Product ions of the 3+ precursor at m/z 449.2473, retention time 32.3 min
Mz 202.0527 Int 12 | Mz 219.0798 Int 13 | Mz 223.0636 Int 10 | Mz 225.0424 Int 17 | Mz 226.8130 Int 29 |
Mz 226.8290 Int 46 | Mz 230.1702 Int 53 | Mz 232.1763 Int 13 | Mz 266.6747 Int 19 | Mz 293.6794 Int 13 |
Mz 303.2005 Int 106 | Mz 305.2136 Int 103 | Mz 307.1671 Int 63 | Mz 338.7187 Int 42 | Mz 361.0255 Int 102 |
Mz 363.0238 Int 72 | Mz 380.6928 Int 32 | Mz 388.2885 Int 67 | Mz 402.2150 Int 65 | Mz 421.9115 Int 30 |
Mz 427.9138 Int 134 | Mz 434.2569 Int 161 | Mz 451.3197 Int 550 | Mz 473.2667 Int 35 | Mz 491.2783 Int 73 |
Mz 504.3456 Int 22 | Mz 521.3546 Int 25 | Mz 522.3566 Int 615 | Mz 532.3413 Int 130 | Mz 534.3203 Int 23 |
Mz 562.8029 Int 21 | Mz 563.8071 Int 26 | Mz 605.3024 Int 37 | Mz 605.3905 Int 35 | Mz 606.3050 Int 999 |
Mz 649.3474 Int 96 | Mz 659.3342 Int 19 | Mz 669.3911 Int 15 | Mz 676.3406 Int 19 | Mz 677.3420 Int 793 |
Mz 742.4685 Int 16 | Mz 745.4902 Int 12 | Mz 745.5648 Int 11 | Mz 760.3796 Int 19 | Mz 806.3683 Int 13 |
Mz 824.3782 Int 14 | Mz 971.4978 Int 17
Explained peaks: {"y1": 451.32, "y2": 522.36, "y3": 669.39, "b1": 434.26, "b2": 491.28, "b3": 606.31, "b4": 677.34, "b5": 824.38, "y2-H2O": 504.35, "y3-CH4SO": 605.39, "b2-H2O": 473.27, "b4-H2O": 659.33, "b5-CH4SO": 760.38, "b5-H2O": 806.37, "a4": 649.35, "parent-CH4SO 3+": 427.91, "int AM[Oxidation]": 219.08, "cleaved tag": 305.21}
Suggested sequence: [TMTpro]-EGDAM[Oxidation]AK[TMTpro] (firm, 99%)
Modified residues: a TMTpro tag on the N-terminus, oxidation on M5 and a TMTpro tag on K7; Elemental formula: C44[13C]14H98N10[15N]4O19S; Calculated mass: 1344.7204 Da; Precursor error: -0.3 ppm; Order taken from the database: none

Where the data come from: Protease: trypsin. The instrument used was Orbitrap Fusion Lumos.